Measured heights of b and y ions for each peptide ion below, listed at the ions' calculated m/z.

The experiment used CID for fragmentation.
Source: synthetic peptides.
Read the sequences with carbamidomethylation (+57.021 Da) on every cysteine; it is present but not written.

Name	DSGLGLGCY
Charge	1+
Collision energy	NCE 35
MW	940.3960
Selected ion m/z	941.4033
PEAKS
mz 342.112 intensity 7 assignment y2+
mz 399.133 intensity 8 assignment y3+
mz 430.193 intensity 4 assignment b5+
mz 512.217 intensity 16 assignment y4+
mz 543.277 intensity 45 assignment b6+
mz 569.239 intensity 44 assignment y5+
mz 600.299 intensity 17 assignment b7+
mz 682.323 intensity 15 assignment y6+
mz 739.344 intensity 36 assignment y7+
mz 760.329 intensity 100 assignment b8+
mz 826.376 intensity 5 assignment y8+

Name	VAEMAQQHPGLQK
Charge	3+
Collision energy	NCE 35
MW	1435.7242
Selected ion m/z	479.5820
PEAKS
mz 171.113 intensity 6 assignment b2+
mz 300.155 intensity 2 assignment b3+
mz 404.227 intensity 1 assignment y7++
mz 431.196 intensity 1 assignment b4+
mz 468.257 intensity 3 assignment y8++
mz 503.775 intensity 11 assignment y9++
mz 542.330 intensity 2 assignment y5+
mz 569.295 intensity 22 assignment y10++
mz 633.817 intensity 100 assignment y11++
mz 669.335 intensity 31 assignment y12++

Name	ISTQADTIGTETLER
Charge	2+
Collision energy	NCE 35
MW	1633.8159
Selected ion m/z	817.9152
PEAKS
mz 304.162 intensity 3 assignment y2+
mz 417.246 intensity 4 assignment y3+
mz 430.230 intensity 2 assignment b4+
mz 501.267 intensity 5 assignment b5+
mz 518.293 intensity 12 assignment y4+
mz 616.294 intensity 6 assignment b6+
mz 647.336 intensity 11 assignment y5+
mz 667.333 intensity 4 assignment y12++
mz 717.341 intensity 16 assignment b7+
mz 748.384 intensity 16 assignment y6+
mz 761.373 intensity 2 assignment y14++
mz 805.405 intensity 100 assignment y7+
mz 830.425 intensity 10 assignment b8+
mz 887.447 intensity 4 assignment b9+
mz 918.489 intensity 22 assignment y8+
mz 988.495 intensity 2 assignment b10+
mz 1019.537 intensity 19 assignment y9+
mz 1117.537 intensity 6 assignment b11+
mz 1134.564 intensity 29 assignment y10+
mz 1205.601 intensity 20 assignment y11+
mz 1218.585 intensity 1 assignment b12+
mz 1331.669 intensity 1 assignment b13+
mz 1333.659 intensity 2 assignment y12+
mz 1460.712 intensity 2 assignment b14+

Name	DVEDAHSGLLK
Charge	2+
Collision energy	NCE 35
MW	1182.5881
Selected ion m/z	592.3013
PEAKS
mz 215.103 intensity 26 assignment b2+
mz 260.197 intensity 13 assignment y2+
mz 327.700 intensity 5 assignment y6++
mz 344.145 intensity 13 assignment b3+
mz 363.219 intensity 13 assignment y7++
mz 373.281 intensity 5 assignment y3+
mz 420.732 intensity 23 assignment y8++
mz 430.302 intensity 20 assignment y4+
mz 459.172 intensity 16 assignment b4+
mz 462.707 intensity 3 assignment b9++
mz 485.254 intensity 92 assignment y9++
mz 517.334 intensity 59 assignment y5+
mz 519.249 intensity 5 assignment b10++
mz 530.209 intensity 15 assignment b5+
mz 534.788 intensity 77 assignment y10++
mz 654.393 intensity 67 assignment y6+
mz 667.268 intensity 33 assignment b6+
mz 725.430 intensity 62 assignment y7+
mz 754.300 intensity 16 assignment b7+
mz 811.322 intensity 6 assignment b8+
mz 840.457 intensity 95 assignment y8+
mz 924.406 intensity 33 assignment b9+
mz 969.500 intensity 100 assignment y9+
mz 1037.490 intensity 55 assignment b10+

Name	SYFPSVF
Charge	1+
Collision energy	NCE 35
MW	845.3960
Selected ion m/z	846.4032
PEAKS
mz 265.155 intensity 2 assignment y2+
mz 398.171 intensity 2 assignment b3+
mz 449.239 intensity 68 assignment y4+
mz 495.224 intensity 1 assignment b4+
mz 582.256 intensity 3 assignment b5+
mz 596.308 intensity 27 assignment y5+
mz 681.324 intensity 100 assignment b6+

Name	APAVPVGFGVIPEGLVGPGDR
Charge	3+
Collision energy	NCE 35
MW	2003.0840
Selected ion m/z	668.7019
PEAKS
mz 300.659 intensity 2 assignment y6++
mz 339.203 intensity 7 assignment b4+
mz 357.201 intensity 2 assignment y7++
mz 385.711 intensity 2 assignment y8++
mz 444.220 intensity 33 assignment y4+
mz 450.233 intensity 1 assignment y9++
mz 498.759 intensity 100 assignment y10++
mz 501.242 intensity 89 assignment y5+
mz 535.324 intensity 4 assignment b6+
mz 555.301 intensity 13 assignment y11++
mz 592.345 intensity 3 assignment b7+
mz 600.310 intensity 22 assignment y6+
mz 604.835 intensity 6 assignment y12++
mz 633.346 intensity 13 assignment y13++
mz 706.880 intensity 2 assignment y14++
mz 713.394 intensity 4 assignment y7+
mz 735.391 intensity 2 assignment y15++
mz 739.414 intensity 9 assignment b8+
mz 770.416 intensity 7 assignment y8+
mz 796.435 intensity 6 assignment b9+
mz 833.452 intensity 10 assignment y17++
mz 882.986 intensity 5 assignment y18++
mz 895.504 intensity 27 assignment b10+
mz 899.458 intensity 3 assignment y9+
mz 918.504 intensity 3 assignment y19++
mz 996.511 intensity 30 assignment y10+
mz 1008.588 intensity 59 assignment b11+
mz 1109.595 intensity 2 assignment y11+
mz 1208.663 intensity 1 assignment y12+
mz 1291.704 intensity 5 assignment b14+
mz 1404.789 intensity 2 assignment b15+

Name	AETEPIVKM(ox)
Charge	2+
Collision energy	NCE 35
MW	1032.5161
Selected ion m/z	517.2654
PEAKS
mz 166.053 intensity 7 assignment y1+
mz 201.087 intensity 15 assignment b2+
mz 294.148 intensity 39 assignment y2+
mz 302.135 intensity 16 assignment b3+
mz 393.217 intensity 12 assignment y3+
mz 417.225 intensity 25 assignment y7++
mz 431.177 intensity 25 assignment b4+
mz 434.742 intensity 2 assignment b8++
mz 481.747 intensity 2 assignment y8++
mz 506.301 intensity 2 assignment y4+
mz 603.353 intensity 100 assignment y5+
mz 641.314 intensity 8 assignment b6+
mz 732.396 intensity 12 assignment y6+
mz 740.383 intensity 29 assignment b7+
mz 833.444 intensity 38 assignment y7+
mz 868.477 intensity 12 assignment b8+

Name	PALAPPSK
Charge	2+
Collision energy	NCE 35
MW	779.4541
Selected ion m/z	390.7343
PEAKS
mz 147.113 intensity 3 assignment y1+
mz 169.097 intensity 33 assignment b2+
mz 234.145 intensity 1 assignment y2+
mz 282.181 intensity 20 assignment b3+
mz 306.689 intensity 2 assignment y6++
mz 331.198 intensity 2 assignment y3+
mz 342.208 intensity 2 assignment y7++
mz 353.218 intensity 22 assignment b4+
mz 428.250 intensity 45 assignment y4+
mz 450.271 intensity 3 assignment b5+
mz 499.287 intensity 41 assignment y5+
mz 547.324 intensity 2 assignment b6+
mz 612.372 intensity 100 assignment y6+
mz 634.356 intensity 5 assignment b7+
mz 683.409 intensity 24 assignment y7+

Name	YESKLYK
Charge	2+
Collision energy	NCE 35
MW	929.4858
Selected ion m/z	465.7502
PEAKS
mz 147.113 intensity 5 assignment y1+
mz 276.181 intensity 4 assignment y4++
mz 293.113 intensity 36 assignment b2+
mz 310.176 intensity 9 assignment y2+
mz 311.166 intensity 3 assignment b5++
mz 319.697 intensity 4 assignment y5++
mz 380.145 intensity 4 assignment b3+
mz 384.219 intensity 3 assignment y6++
mz 423.260 intensity 9 assignment y3+
mz 508.240 intensity 3 assignment b4+
mz 551.355 intensity 4 assignment y4+
mz 621.324 intensity 11 assignment b5+
mz 638.387 intensity 100 assignment y5+
mz 767.430 intensity 15 assignment y6+
mz 784.388 intensity 16 assignment b6+

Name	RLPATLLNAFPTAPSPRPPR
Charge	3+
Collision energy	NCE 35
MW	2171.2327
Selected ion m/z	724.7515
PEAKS
mz 263.166 intensity 4 assignment y4++
mz 270.192 intensity 10 assignment b2+
mz 272.172 intensity 6 assignment y2+
mz 311.693 intensity 10 assignment y5++
mz 326.711 intensity 8 assignment b6++
mz 355.209 intensity 12 assignment y6++
mz 367.245 intensity 2 assignment b3+
mz 369.224 intensity 29 assignment y3+
mz 383.253 intensity 19 assignment b7++
mz 403.735 intensity 25 assignment y7++
mz 438.282 intensity 8 assignment b4+
mz 439.254 intensity 13 assignment y8++
mz 440.274 intensity 23 assignment b8++
mz 475.793 intensity 38 assignment b9++
mz 525.326 intensity 17 assignment y4+
mz 538.304 intensity 100 assignment y10++
mz 539.330 intensity 37 assignment b5+
mz 549.327 intensity 8 assignment b10++
mz 597.853 intensity 8 assignment b11++
mz 611.838 intensity 56 assignment y11++
mz 622.378 intensity 19 assignment y5+
mz 647.357 intensity 37 assignment y12++
mz 648.377 intensity 33 assignment b12++
mz 652.414 intensity 52 assignment b6+
mz 683.896 intensity 13 assignment b13++
mz 704.378 intensity 50 assignment y13++
mz 709.410 intensity 44 assignment y6+
mz 760.920 intensity 27 assignment y14++
mz 765.498 intensity 27 assignment b7+
mz 775.938 intensity 8 assignment b15++
mz 806.463 intensity 81 assignment y7+
mz 817.462 intensity 33 assignment y15++
mz 824.464 intensity 44 assignment b16++
mz 867.986 intensity 4 assignment y16++
mz 877.500 intensity 19 assignment y8+
mz 879.541 intensity 23 assignment b8+
mz 902.515 intensity 88 assignment b17++
mz 903.505 intensity 21 assignment y17++
mz 950.578 intensity 75 assignment b9+
mz 952.031 intensity 90 assignment y18++
mz 978.548 intensity 79 assignment y9+
mz 999.568 intensity 33 assignment b19++
mz 1008.573 intensity 75 assignment y19++
mz 1075.601 intensity 60 assignment y10+
mz 1097.647 intensity 96 assignment b10+
mz 1222.669 intensity 12 assignment y11+
mz 1295.747 intensity 6 assignment b12+
mz 1366.784 intensity 13 assignment b13+

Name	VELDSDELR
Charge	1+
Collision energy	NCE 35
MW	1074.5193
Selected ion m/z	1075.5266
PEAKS
mz 417.246 intensity 29 assignment y3+
mz 457.229 intensity 1 assignment b4+
mz 532.273 intensity 2 assignment y4+
mz 619.305 intensity 100 assignment y5+
mz 659.288 intensity 3 assignment b6+
mz 734.332 intensity 7 assignment y6+
mz 788.331 intensity 5 assignment b7+
mz 847.416 intensity 74 assignment y7+
mz 901.415 intensity 3 assignment b8+

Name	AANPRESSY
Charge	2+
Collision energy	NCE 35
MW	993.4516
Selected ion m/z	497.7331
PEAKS
mz 143.081 intensity 2 assignment b2+
mz 182.081 intensity 14 assignment y1+
mz 257.124 intensity 12 assignment b3+
mz 269.113 intensity 9 assignment y2+
mz 356.145 intensity 2 assignment y3+
mz 369.674 intensity 4 assignment y6++
mz 407.196 intensity 15 assignment b8++
mz 426.696 intensity 100 assignment y7++
mz 462.215 intensity 10 assignment y8++
mz 485.188 intensity 3 assignment y4+
mz 510.278 intensity 3 assignment b5+
mz 639.321 intensity 5 assignment b6+
mz 641.289 intensity 3 assignment y5+
mz 726.353 intensity 14 assignment b7+
mz 738.342 intensity 90 assignment y6+
mz 813.385 intensity 30 assignment b8+
mz 852.385 intensity 45 assignment y7+

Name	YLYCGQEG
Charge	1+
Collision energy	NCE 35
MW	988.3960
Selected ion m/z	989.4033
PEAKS
mz 333.140 intensity 1 assignment y3+
mz 390.162 intensity 2 assignment y4+
mz 440.218 intensity 5 assignment b3+
mz 550.193 intensity 36 assignment y5+
mz 600.249 intensity 16 assignment b4+
mz 657.270 intensity 8 assignment b5+
mz 713.256 intensity 63 assignment y6+
mz 785.329 intensity 55 assignment b6+
mz 826.340 intensity 2 assignment y7+
mz 914.371 intensity 100 assignment b7+